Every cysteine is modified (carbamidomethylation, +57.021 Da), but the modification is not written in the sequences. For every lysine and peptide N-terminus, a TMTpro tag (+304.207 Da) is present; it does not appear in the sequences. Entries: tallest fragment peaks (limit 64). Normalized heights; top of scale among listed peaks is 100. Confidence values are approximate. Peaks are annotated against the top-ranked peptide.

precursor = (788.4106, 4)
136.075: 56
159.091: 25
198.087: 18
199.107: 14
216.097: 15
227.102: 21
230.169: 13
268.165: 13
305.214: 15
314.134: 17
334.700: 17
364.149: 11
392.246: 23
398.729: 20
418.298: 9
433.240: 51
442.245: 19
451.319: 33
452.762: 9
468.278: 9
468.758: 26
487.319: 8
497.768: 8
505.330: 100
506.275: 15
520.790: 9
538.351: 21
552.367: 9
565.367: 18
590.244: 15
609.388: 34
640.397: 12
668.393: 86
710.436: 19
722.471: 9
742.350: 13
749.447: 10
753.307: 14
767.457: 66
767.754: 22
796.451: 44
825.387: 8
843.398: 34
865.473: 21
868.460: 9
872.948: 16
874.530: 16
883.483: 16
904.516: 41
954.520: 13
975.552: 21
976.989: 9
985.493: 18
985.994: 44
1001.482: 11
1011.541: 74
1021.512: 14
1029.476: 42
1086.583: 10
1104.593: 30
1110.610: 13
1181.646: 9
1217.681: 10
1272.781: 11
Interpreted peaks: Imm-Y at 136.08, int. QS-H2O at 198.09, int. PE-CO at 199.11, int. QS at 216.10, int. PE at 227.10, int. VAP at 268.17, cleaved tag at 305.21, int. PES at 314.13, int. ESF at 364.15, b1 at 392.25, y1 at 451.32, y6²⁺ at 452.76, b2-H2O at 487.32, b2 at 505.33, y2 at 552.37, int. PESFE at 590.24, y3 at 609.39, a3 at 640.40, b3 at 668.39, y4 at 710.44, y5-H2O at 749.45, int. PESFEY at 753.31, y5 at 767.46, b4 at 796.45, b5-H2O at 865.47, b5 at 883.48, y6 at 904.52, b6 at 954.52, y7 at 975.55, y15-NH3²⁺ at 976.99, y15²⁺ at 985.49, b7 at 1011.54, y8-H2O at 1086.58, y8 at 1104.59, b8 at 1110.61, b9 at 1181.65, y9 at 1217.68
Interpretation: SLYQSAGVAPESFEYIEAHGTGTK
Estimated confidence: 99%
Close rivals: none found
Molecular formula: C129[13C]14H218N30[15N]4O45; Calculated mass: 3149.6166 Da; Mass error: -1.1 ppm; Matched intensity: 65%; Backbone bonds with an ion: 18 of 23; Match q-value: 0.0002; Protein match: Fatty acid synthase (FASN, P49327); Location: 275-298; Precursor neutral mass: 3149.613 Da; Residues whose order the peaks leave open: P10-Y15

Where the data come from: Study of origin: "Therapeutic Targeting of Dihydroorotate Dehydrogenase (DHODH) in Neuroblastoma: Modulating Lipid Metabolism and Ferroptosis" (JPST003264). Taxonomy: Homo sapiens. Cells lysed in SDC/SLS phase-transfer buffer, reduced, alkylated, Lys-C/trypsin digested, TMTpro 18-plex labelled, pooled, high-pH reversed-phase fractionated into 8 fractions; nano-LC C18 50 min gradient, Orbitrap Fusion Lumos DDA HCD MS2. Sample conditions: strain: SK-N-BE(2)C; material: cells; medium: DMEM with 10% fetal bovine serum; mixed conditions: Regorafenib vs DMSO vehicle, DHODH shRNA knockdown vs LacZ control; fraction: fraction 7. enzyme=trypsin. Peptides were fragmented with HCD and the spectra were recorded on Orbitrap Fusion Lumos.